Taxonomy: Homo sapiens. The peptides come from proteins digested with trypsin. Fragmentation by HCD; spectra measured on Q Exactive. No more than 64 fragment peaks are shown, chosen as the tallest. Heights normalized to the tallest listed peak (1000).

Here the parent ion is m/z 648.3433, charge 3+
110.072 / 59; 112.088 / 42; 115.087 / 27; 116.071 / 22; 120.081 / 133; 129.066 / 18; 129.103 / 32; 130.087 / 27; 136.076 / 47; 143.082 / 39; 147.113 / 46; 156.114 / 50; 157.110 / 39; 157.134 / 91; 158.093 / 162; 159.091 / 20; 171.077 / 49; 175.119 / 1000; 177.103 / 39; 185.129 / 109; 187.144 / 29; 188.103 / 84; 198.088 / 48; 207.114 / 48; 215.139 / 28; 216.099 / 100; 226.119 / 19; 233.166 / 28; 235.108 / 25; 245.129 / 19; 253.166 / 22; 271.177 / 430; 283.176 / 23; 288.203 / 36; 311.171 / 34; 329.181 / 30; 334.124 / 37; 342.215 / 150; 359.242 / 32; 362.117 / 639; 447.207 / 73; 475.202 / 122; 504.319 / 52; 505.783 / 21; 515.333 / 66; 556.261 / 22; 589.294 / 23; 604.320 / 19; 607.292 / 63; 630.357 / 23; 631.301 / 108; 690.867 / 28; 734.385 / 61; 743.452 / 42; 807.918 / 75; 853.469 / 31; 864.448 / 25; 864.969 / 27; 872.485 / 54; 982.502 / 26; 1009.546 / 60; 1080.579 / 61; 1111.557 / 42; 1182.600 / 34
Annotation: 175.119 is y1+ +R, 853.469 is y6+, 807.918 is y12++, 864.448 is y13++ +L, 216.099 is b2+ +QS, 329.181 is b3+ +L, 734.385 is b6+ +EYL, 157.110 is y1-H2O+, 158.093 is y1-NH3+, 245.129 is y2-NH3+, 198.088 is b2-H2O+, 311.171 is b3-H2O+, 188.103 is a2+, 110.072 is H immonium, 112.088 is R-NH3 immonium, 136.076 is Y immonium
Leading candidate: QSLEYLEQVRQH[Carbamidomethyl]LSR (prob. 0.25); something unlisted (prob. 0.75)